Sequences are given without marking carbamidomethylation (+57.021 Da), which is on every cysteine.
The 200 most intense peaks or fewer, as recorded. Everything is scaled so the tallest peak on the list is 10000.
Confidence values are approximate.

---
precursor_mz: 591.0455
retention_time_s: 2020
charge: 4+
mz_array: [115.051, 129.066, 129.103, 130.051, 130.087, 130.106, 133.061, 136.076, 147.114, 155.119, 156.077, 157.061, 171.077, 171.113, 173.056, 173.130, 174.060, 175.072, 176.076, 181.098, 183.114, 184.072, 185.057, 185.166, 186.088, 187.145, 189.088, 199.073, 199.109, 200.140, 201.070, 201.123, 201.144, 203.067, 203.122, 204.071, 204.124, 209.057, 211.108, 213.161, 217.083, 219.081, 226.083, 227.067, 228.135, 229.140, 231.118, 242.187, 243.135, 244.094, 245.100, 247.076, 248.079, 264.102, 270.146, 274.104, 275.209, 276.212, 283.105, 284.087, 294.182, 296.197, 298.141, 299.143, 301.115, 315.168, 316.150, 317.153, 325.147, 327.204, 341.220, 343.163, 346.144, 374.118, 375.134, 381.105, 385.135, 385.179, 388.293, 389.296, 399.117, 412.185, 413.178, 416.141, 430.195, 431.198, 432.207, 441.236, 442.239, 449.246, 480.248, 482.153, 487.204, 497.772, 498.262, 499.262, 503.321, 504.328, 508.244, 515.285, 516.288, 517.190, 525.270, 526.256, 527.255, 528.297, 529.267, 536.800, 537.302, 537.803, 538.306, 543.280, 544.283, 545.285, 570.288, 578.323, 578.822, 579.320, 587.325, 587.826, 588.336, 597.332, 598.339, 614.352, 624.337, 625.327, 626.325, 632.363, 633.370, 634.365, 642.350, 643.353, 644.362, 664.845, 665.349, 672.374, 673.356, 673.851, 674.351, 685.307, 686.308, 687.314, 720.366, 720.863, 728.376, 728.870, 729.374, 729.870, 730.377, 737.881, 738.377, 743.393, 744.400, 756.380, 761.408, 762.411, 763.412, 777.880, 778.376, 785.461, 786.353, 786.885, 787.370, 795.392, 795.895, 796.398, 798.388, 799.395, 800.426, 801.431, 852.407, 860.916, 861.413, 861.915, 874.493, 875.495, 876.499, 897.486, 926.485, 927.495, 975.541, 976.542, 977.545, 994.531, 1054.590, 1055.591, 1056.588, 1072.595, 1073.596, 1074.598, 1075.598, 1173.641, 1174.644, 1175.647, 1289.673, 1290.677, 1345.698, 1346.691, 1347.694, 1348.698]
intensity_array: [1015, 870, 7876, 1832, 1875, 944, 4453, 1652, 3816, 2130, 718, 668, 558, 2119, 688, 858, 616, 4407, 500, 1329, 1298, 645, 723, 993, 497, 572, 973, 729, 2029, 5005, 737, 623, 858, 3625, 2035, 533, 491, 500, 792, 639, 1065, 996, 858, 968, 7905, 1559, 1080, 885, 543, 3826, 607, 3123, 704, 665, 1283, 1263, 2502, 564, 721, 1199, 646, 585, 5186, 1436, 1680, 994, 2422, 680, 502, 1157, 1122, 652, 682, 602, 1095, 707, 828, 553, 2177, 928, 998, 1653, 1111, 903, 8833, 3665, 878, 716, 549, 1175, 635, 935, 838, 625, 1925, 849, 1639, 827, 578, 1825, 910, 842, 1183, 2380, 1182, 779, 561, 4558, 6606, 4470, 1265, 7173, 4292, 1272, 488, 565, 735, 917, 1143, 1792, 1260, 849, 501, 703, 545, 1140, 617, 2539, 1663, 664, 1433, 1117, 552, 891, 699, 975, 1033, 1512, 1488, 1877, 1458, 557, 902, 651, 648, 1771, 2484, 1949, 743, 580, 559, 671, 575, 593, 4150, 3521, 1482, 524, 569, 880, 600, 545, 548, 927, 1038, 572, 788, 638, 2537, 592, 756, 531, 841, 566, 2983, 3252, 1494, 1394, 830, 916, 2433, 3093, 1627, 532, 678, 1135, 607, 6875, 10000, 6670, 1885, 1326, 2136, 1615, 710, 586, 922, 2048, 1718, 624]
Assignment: DSLNIVMDQGDTPTLEEDLKK (99%)
Mods: none | Theoretical neutral mass: 2360.1417 Da | Precursor mass error: +4.7 ppm | Bonds covered: 16 of 20 | Protein's organism: Homo sapiens | Neutral mass: 2360.153 Da | Order not fixed by the main ion series: D1-S2, M7-Q9, G10-D11
Peak identities:
129.103: y1-H2O
130.087: y1-NH3
130.106: y1-H2O 13C
147.114: y1
175.072: a2
176.076: a2 13C
185.057: b2-H2O
203.067: b2
204.071: b2 13C
274.104: internal-GDT
275.209: y2
276.212: y2 13C
298.141: b3-H2O
299.143: b3-H2O 13C
301.115: internal-DQG
315.168: internal-SLN
316.150: b3
317.153: b3 13C
327.204: internal-NIV
341.220: internal-LNI
346.144: internal-VMD
374.118: internal-EED
375.134: internal-MDQ
388.293: y3
389.296: y3 13C
412.185: b4-H2O
416.141: internal-DQGD
430.195: b4
431.198: b4 13C
441.236: internal-PTLE
487.204: internal-LEED
503.321: y4
504.328: y4 13C
515.285: a5
516.288: a5 13C
525.270: b5-H2O
526.256: b5-NH3
527.255: b5-NH3 13C
536.800: y9 2+
543.280: b5
544.283: b5 13C
545.285: b5 13C2
578.323: y10-H2O 2+
578.822: y10-H2O 2+ 13C
579.320: y10-H2O 2+ 13C2
587.325: y10 2+
614.352: y5-H2O
624.337: b6-H2O
625.327: b6-NH3
626.325: b6-NH3 13C
632.363: y5
633.370: y5 13C
642.350: b6
643.353: b6 13C
644.362: b6 13C2
673.356: y12 2+
685.307: internal-PTLEED
686.308: internal-PTLEED 13C
687.314: internal-PTLEED 13C2
720.366: y19 3+
728.376: y13-H2O 2+
728.870: y13-NH3 2+
729.374: y13-NH3 2+ 13C
729.870: y13-NH3 2+ 13C2
730.377: y13-NH3 2+ 13C3
743.393: y6-H2O
744.400: y6-H2O 13C
761.408: y6
762.411: y6 13C
763.412: y6 13C2
874.493: y7
875.495: y7 13C
876.499: y7 13C2
975.541: y8
1054.590: y9-H2O
1072.595: y9
1173.641: y10
1345.698: y12

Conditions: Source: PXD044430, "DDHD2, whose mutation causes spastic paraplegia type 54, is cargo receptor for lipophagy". This one is from Homo sapiens. Experimental condition: strain: 293T; material: cell lysate; genotype: FLAG-DDHD2 overexpression; treatment: oleic acid; extract: anti-FLAG immunoprecipitation. The protease here was trypsin. Which instrument and fragmentation? Orbitrap Fusion Lumos and HCD.